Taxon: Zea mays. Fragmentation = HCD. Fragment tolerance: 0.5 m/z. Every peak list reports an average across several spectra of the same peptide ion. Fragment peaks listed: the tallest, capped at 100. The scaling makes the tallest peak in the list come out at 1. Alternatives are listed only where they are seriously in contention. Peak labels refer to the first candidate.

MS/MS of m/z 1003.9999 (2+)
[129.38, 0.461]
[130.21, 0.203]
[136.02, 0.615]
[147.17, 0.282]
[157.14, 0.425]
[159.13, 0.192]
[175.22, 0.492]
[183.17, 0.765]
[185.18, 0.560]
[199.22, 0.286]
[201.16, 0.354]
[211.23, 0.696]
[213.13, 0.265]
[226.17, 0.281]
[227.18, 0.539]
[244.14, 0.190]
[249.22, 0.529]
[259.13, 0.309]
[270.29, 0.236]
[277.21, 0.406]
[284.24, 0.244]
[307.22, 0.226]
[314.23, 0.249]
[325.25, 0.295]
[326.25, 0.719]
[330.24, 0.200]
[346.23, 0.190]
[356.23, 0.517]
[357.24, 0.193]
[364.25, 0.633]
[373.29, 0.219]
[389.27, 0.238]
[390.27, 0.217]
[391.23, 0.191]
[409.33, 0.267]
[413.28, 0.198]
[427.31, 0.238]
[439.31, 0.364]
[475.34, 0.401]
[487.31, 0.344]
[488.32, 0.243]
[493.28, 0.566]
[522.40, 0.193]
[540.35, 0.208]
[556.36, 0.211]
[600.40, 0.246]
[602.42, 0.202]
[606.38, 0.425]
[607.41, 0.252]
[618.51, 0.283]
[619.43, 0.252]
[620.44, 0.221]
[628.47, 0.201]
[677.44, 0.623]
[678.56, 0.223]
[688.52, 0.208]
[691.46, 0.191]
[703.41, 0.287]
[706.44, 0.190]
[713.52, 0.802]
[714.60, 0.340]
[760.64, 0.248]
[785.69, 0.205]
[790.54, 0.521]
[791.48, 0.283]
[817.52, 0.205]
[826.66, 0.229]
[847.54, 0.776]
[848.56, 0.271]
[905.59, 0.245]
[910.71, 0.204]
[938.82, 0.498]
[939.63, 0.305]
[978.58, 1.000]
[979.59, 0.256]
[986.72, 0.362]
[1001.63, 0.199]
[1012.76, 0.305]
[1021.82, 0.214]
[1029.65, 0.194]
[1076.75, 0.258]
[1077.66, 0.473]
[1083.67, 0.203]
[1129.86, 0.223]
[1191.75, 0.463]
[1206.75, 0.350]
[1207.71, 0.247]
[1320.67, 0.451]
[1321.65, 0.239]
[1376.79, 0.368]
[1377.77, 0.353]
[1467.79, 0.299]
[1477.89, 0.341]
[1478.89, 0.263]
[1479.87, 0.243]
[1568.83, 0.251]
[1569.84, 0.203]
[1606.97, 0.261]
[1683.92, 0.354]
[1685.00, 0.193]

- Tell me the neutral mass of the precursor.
  Result 2005.985 Da; calc: (m/z − 1.00728) × 2.

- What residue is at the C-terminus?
  Residue: lysine (K).

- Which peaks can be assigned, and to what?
  y1 (147.17); a2 (183.17); b2 (211.23); y2 (307.22); y3-18 (346.23); y3 (364.25); b4 (439.31); y4 (493.28); b5-18 (522.40); b5 (540.35); y5 (606.38); y6 (677.44); y6 13C (678.56); y7 (790.54); y7 13C (791.48); y8 (847.54); y8 13C (848.56); y9 (978.58); y9 13C (979.59); a9 (1001.63); b9 (1029.65); y10 (1077.66); y11 (1191.75); y12 (1320.67); y12 13C (1321.65); y13 (1467.79); y14 (1568.83); y14 13C (1569.84); y15 (1683.92); y15 13C (1685.00)

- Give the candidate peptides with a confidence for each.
  1. LPIDTFENVMGLAIEGC(+57.02)K [confident, 99%]

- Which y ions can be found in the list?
  y1, y2, y3, y4, y5, y6, y7, y8, y9, y10, y11, y12, y13, y14 and y15.

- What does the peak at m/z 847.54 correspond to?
  m/z 847.54 corresponds to y8, i.e. the last 8 residues (GLAIEGCK), charge 1+.

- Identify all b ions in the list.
  b2, b4, b5 and b9.

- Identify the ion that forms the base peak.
  That's y9 at m/z 978.58, in other words the last 9 residues (MGLAIEGCK), charge 1+.